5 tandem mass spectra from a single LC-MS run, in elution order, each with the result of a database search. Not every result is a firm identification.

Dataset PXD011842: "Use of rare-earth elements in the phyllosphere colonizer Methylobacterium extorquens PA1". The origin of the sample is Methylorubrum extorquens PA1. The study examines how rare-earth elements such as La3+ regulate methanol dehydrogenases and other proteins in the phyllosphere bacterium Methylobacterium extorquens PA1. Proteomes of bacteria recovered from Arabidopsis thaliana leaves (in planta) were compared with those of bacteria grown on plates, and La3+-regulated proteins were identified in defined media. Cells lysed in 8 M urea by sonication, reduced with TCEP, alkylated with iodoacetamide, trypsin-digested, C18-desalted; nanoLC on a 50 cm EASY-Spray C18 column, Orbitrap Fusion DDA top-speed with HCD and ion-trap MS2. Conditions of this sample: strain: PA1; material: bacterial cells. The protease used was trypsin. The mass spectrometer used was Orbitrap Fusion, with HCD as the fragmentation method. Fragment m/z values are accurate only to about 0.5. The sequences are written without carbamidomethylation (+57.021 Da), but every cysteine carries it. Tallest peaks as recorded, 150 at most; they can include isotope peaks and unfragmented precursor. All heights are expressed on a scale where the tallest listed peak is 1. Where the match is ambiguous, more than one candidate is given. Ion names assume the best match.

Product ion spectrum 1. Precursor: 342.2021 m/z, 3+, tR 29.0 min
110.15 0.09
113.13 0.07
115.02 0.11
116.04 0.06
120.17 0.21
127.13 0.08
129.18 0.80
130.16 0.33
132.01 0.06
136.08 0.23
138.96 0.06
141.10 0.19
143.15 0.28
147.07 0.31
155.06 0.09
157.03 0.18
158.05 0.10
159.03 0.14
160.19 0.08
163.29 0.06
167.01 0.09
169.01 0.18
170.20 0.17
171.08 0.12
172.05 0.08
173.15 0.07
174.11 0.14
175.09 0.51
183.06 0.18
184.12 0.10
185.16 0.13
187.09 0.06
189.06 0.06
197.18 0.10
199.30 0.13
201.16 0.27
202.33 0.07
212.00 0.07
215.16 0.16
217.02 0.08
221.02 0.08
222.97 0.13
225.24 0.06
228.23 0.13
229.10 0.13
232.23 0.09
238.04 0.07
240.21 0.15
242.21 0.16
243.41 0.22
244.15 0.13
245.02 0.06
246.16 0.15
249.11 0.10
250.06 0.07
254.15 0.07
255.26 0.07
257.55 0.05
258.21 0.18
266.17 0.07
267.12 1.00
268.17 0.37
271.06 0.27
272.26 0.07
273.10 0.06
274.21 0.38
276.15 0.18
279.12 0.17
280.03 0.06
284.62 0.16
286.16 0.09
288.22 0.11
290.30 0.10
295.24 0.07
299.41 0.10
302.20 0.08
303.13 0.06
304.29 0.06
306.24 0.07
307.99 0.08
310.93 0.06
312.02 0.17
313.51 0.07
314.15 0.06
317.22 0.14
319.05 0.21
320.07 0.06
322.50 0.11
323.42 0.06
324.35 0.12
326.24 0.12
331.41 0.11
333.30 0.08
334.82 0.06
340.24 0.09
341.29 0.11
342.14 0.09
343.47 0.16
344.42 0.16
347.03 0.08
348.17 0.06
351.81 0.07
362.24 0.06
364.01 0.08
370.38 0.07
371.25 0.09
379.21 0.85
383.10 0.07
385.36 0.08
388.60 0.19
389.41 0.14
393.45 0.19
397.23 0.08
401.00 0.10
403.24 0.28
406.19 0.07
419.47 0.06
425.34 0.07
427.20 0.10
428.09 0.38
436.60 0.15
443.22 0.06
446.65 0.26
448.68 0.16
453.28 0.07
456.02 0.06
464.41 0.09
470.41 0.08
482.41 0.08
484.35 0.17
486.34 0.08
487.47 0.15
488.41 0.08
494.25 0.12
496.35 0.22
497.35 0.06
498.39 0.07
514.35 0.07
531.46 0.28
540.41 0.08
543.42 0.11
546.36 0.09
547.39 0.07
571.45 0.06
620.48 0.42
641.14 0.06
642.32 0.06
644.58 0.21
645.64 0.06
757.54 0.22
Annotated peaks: nothing assigned
Candidate peptides: unassigned

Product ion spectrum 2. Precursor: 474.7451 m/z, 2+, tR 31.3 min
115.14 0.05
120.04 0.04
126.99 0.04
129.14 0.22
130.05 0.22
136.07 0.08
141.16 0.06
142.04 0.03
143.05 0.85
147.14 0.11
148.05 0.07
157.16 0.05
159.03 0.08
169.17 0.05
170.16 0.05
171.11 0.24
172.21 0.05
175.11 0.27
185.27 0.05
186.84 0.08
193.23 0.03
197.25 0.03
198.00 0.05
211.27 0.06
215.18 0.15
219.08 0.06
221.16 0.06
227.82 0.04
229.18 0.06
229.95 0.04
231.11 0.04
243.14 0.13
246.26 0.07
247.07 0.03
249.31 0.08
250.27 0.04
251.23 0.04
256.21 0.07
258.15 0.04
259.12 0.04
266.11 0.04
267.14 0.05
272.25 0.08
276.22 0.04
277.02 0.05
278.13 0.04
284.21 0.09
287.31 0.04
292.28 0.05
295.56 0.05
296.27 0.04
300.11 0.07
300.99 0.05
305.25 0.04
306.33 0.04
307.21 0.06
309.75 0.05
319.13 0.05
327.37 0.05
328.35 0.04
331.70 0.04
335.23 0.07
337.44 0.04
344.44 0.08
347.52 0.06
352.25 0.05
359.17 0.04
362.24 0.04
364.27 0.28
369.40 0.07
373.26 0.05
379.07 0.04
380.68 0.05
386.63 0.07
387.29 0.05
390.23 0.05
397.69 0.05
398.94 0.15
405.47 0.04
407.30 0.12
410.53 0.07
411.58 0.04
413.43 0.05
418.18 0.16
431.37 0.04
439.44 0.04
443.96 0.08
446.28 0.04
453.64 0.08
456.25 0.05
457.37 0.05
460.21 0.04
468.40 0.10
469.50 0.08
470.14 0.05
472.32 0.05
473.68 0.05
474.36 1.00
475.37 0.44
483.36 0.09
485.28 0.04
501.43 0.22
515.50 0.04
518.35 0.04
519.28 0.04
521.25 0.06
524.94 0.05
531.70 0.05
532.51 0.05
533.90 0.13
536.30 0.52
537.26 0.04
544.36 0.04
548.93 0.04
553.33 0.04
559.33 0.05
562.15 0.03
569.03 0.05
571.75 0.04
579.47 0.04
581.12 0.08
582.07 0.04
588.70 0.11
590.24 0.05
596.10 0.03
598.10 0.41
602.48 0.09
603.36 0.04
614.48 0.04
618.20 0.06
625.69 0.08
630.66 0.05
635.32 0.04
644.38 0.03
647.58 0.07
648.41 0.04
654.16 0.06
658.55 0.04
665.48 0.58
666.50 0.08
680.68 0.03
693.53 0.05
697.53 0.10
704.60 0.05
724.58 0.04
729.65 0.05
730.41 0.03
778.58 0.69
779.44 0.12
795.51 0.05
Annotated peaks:
m/z 175.11: y1 +R
m/z 407.30: y3 +TM
m/z 536.30: y4 +E
m/z 665.48: y5 +E
m/z 778.58: y6 +I
m/z 171.11: b2 +AV
m/z 284.21: b3 +I
m/z 143.05: a2
m/z 537.26: y4 M+1
m/z 666.50: y5 M+1
m/z 779.44: y6 M+1
Candidate peptides:
1. AVIEETMR: 0.70

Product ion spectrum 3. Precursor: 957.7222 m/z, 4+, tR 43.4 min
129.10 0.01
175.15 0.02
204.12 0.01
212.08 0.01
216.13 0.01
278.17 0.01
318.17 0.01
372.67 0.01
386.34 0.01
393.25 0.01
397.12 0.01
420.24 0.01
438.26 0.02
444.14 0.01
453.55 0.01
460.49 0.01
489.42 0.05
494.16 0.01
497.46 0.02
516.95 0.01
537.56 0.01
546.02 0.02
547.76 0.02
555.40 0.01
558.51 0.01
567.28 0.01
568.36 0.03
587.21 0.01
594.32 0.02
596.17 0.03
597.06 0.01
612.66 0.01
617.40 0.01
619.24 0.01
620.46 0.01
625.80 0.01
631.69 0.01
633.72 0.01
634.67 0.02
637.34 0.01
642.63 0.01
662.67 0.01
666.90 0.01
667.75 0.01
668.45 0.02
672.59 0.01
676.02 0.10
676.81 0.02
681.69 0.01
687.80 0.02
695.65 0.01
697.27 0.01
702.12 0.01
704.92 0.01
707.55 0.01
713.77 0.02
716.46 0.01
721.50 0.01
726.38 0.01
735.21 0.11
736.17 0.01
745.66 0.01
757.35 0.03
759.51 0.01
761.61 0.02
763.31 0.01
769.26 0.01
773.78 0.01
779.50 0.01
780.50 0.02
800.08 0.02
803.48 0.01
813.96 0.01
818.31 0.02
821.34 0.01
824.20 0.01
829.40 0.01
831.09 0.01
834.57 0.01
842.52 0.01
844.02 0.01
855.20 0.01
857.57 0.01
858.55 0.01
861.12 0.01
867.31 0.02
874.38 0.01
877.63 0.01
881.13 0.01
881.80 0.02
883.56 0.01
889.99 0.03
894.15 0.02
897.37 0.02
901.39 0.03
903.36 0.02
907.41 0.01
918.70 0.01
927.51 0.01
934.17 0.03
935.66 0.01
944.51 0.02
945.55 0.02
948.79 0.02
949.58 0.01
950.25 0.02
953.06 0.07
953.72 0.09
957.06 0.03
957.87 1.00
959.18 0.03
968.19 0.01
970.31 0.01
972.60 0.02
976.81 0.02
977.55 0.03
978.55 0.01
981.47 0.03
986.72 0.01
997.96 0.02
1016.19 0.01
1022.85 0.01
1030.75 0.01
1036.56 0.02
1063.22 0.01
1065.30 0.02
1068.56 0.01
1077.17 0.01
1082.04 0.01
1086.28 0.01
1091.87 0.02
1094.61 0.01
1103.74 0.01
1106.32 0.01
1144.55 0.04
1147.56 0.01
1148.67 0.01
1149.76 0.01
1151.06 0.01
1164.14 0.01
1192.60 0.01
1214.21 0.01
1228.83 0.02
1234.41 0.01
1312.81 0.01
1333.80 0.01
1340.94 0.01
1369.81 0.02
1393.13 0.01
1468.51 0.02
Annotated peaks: nothing assigned
Candidate peptides: no reliable match

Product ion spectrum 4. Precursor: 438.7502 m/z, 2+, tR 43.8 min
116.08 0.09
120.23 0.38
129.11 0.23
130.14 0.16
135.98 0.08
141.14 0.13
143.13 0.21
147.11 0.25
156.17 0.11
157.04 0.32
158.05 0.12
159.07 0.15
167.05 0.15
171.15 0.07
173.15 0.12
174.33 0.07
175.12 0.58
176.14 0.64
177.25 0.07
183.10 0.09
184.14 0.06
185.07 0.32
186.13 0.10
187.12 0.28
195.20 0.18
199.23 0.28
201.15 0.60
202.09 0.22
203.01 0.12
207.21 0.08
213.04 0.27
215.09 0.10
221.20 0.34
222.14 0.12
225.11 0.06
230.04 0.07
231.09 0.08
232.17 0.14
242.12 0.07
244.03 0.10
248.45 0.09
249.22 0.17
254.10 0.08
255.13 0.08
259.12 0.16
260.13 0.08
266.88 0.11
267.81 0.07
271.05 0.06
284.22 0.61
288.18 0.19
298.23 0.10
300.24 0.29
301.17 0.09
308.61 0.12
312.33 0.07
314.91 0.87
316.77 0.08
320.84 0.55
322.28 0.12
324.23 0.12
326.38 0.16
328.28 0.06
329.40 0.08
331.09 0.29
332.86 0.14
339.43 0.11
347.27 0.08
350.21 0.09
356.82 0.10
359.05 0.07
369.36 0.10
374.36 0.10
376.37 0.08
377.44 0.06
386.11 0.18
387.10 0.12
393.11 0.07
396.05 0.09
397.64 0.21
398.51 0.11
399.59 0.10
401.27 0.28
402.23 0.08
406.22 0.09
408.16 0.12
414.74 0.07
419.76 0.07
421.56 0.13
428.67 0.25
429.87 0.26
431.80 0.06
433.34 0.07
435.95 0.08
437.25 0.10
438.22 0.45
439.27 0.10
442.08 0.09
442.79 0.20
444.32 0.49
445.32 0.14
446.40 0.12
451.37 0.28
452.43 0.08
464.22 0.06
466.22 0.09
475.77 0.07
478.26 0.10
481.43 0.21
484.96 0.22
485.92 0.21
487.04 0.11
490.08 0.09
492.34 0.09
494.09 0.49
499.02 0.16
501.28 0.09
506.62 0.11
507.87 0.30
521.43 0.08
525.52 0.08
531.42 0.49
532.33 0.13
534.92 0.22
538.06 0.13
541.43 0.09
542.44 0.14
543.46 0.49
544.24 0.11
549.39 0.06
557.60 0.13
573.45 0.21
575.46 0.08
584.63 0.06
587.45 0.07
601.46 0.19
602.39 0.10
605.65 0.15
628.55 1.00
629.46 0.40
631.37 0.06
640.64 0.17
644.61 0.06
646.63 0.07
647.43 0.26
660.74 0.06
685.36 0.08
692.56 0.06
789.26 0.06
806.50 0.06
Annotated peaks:
m/z 175.12: y1 +R
m/z 232.17: y2 +G
m/z 331.09: y3 +V
m/z 444.32: y4 +L
m/z 531.42: y5 +S
m/z 628.55: y6 +P
m/z 314.91: y6^2
m/z 249.22: b2 +FT
m/z 433.34: b4 +PS
m/z 157.04: y1-H2O
m/z 231.09: b2-H2O
m/z 328.28: b3-H2O
m/z 221.20: a2
m/z 429.87: precursor-H2O^2
m/z 445.32: y4 M+1
m/z 532.33: y5 M+1
m/z 629.46: y6 M+1
Candidate peptides:
1. FTPSLVGR: 0.90

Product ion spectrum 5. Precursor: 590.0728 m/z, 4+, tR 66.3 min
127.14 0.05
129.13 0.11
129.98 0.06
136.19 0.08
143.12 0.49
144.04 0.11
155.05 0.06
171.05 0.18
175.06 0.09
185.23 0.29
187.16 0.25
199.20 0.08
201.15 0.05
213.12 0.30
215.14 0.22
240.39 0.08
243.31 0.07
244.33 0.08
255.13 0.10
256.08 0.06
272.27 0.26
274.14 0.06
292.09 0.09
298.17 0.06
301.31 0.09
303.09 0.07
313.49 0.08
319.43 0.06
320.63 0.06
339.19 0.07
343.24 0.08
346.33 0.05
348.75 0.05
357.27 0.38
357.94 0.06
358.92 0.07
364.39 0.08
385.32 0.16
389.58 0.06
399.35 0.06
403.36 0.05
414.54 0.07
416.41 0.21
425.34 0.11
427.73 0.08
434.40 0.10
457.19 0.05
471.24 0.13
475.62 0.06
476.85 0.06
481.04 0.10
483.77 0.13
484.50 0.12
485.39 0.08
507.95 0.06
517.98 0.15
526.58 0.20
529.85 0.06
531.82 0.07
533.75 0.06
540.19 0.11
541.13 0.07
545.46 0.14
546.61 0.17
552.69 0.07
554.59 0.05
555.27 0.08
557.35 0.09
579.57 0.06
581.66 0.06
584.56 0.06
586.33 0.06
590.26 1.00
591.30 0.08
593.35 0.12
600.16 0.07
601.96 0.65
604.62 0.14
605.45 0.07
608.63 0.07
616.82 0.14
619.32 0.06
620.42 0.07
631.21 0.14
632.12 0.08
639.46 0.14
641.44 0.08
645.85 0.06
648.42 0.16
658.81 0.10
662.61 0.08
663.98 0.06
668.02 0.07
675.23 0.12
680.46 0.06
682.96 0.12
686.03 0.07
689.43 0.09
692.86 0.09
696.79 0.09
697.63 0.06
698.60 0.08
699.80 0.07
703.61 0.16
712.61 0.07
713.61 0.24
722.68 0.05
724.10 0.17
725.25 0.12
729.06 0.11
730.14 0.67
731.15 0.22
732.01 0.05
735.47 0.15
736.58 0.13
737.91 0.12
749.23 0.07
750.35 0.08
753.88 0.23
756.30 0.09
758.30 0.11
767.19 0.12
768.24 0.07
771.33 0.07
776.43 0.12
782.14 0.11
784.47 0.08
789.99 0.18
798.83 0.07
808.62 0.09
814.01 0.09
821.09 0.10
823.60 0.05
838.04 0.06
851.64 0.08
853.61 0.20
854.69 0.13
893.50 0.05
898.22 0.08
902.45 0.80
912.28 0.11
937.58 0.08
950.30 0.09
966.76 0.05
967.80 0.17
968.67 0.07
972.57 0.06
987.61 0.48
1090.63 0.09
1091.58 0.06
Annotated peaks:
m/z 416.41: y3 +IQR
m/z 545.46: y4 +E
m/z 713.61: y6 +PA
m/z 853.61: y14^2
m/z 902.45: y15^2 +P
m/z 601.96: y15^3
m/z 730.14: y19^3
m/z 272.27: b3 +GLT
m/z 385.32: b4 +I
m/z 729.06: b13^2
m/z 399.35: y3-NH3
m/z 143.12: a2
m/z 357.27: y6^2 or a4
m/z 136.19: imm Y
Candidate peptides:
1. GLTIGIPKEYRVEGMPAEIQR: 0.95